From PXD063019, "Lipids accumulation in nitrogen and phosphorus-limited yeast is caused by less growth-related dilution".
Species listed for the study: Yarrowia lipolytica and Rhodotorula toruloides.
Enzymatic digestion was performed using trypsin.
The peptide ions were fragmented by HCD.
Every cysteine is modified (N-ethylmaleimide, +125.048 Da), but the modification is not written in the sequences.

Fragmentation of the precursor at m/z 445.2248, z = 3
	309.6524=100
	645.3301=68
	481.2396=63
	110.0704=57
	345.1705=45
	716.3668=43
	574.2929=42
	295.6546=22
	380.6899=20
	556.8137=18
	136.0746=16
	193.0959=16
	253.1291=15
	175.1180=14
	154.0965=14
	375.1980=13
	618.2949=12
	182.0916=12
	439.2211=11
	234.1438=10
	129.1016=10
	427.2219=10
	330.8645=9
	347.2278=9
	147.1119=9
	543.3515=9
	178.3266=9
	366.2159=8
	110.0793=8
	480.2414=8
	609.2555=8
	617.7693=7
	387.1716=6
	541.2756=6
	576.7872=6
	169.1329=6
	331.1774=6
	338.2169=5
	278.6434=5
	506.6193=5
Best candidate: no peptide assigned